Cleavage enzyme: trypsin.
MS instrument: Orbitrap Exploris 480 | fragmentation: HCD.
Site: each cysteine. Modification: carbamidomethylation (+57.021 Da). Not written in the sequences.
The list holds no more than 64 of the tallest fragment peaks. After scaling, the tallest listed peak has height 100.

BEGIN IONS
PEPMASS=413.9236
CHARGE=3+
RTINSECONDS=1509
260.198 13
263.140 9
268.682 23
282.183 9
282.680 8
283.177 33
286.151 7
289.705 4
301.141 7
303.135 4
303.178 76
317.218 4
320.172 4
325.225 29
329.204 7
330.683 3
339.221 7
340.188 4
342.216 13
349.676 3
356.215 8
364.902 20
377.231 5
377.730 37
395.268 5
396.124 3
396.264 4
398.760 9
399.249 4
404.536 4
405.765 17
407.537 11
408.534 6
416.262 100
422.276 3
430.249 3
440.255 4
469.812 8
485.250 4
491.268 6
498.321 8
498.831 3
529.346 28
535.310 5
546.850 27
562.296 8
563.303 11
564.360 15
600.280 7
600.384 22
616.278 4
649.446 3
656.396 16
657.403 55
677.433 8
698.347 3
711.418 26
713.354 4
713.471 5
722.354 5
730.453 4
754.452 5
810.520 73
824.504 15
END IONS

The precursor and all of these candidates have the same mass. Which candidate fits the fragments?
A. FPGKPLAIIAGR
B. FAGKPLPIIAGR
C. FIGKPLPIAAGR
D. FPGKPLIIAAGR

Final answer: A, FPGKPLAIIAGR.

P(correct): 0.99
Assignments:
int PLA: 282.183
int PGK: 283.177
y(3)-NH3: 286.151
y(3): 303.178
b(7)^2: 356.215
y(11)^3: 364.902
int PLAI: 395.268
int GKPL: 396.264
y(8)^2: 405.765
y(4): 416.262
b(4): 430.249
y(9)^2: 469.812
y(10)^2: 498.321
y(5): 529.346
y(11)^2: 546.850
y(6): 600.384
b(7): 711.418
y(7): 713.471
y(8): 810.520
b(8): 824.504